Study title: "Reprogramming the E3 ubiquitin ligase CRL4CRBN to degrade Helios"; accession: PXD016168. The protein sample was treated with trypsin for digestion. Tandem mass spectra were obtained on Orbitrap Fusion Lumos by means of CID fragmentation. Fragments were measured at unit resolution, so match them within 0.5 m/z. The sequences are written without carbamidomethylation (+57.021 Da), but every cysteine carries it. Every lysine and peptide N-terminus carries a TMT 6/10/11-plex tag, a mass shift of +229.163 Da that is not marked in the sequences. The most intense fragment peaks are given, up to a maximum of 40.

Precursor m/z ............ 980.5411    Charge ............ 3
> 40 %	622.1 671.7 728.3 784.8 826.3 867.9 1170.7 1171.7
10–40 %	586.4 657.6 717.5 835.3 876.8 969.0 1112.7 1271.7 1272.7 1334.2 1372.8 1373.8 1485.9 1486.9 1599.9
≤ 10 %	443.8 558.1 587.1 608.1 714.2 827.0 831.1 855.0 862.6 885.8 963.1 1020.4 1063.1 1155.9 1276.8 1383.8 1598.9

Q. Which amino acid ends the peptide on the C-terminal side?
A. Arginine, i.e. R.

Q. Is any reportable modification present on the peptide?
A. None to report.

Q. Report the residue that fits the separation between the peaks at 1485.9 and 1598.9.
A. Subtraction gives 113.0, which matches the residue mass of leucine or isoleucine (L/I) (113.1).

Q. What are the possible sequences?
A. YLATAHIDGAVIITTPQEVSLQDVR
ID confidence: high

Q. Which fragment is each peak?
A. {"717.5": "y6", "1170.7": "y10", "1271.7": "y11", "1372.8": "y12", "1485.9": "y13", "1598.9": "y14", "443.8": "b6^2+", "558.1": "b8^2+", "586.4": "b9^2+", "622.1": "b10^2+", "671.7": "b11^2+", "728.3": "b12^2+", "784.8": "b13^2+", "835.3": "b14^2+", "885.8": "b15^2+", "1155.9": "b20^2+", "1334.2": "b23^2+", "826.3": "b14-18^2+", "1272.7": "y11 isotope", "1373.8": "y12 isotope", "1486.9": "y13 isotope"}